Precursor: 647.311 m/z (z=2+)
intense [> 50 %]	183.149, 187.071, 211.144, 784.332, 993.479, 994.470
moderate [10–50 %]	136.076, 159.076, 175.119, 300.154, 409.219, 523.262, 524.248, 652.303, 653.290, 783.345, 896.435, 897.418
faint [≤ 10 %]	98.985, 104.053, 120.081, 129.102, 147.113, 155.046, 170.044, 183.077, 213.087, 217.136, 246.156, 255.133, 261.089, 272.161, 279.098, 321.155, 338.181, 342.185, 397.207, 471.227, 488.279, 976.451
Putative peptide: DALPLMEN[Deamidated]AYR, very strong, 98%
Formula: C56H88N14O19S; Calculated mass: 1292.6071 Da; Intensity explained: 79%; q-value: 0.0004; Source protein: Outer membrane protein assembly factor BamD (bamD, P0AC04); Observed mass: 1292.607 Da
Interpreted peaks:
- 175.119: y_1
- 338.181: y_2
- 409.219: y_3
- 524.248: y_4
- 653.290: y_5
- 784.332: y_6
- 897.418: y_7
- 994.470: y_8
- 187.071: b_2
- 300.154: b_3
- 397.207: b_4
- 321.155: y_2-NH3
- 976.451: y_8-H2O
- 159.076: a_2
- 272.161: a_3
- 183.149: internal-LP-CO
- 211.144: internal-LP
- 261.089: internal-ME
- 342.185: internal-PLM
- 471.227: internal-PLME
- 104.053: immonium M
- 136.076: immonium Y

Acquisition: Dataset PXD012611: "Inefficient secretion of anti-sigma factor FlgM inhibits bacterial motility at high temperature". The sample comes from Escherichia coli. Experimental condition: run type: fraction series; material: cells; pool: peptides of all growth temperatures (37°C and 42°C); extract: high pH reversed-phase peptide fraction. For digestion, trypsin was used. Mass spectrometer used: Q Exactive.